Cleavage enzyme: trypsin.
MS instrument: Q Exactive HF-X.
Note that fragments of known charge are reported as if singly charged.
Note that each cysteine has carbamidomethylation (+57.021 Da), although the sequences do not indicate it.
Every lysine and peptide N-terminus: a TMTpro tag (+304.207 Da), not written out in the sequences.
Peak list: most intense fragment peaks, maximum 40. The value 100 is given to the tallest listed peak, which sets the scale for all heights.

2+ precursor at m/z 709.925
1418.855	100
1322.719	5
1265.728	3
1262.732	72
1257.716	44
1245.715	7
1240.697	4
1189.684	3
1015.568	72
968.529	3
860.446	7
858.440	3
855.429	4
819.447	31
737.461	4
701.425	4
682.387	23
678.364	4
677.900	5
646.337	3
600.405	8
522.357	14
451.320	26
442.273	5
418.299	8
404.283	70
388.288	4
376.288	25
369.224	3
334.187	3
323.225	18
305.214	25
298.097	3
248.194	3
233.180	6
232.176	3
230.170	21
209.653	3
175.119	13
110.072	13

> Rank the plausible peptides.
VPVHCAK (very high)

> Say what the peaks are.
1418.86 [precursor+], 1015.57 [y6+], 404.28 [b1+], 819.45 [y4+], 451.32 [y1+], 305.21 [whole tag], 376.29 [a1+], 682.39 [y3+], 522.36 [y2+], 110.07 [immonium H], 600.41 [b3+], 737.46 [b4+], 334.19 [PVH internal], 298.10 [HC internal], 968.53 [b6+]

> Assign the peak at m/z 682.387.
m/z 682.387 is identified as y3+, representing the last 3 residues (CAK), charge 1+.

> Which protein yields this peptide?
Phosphoacetylglucosamine mutase (PGM3, A0A9F5IP05), residues 344 to 350.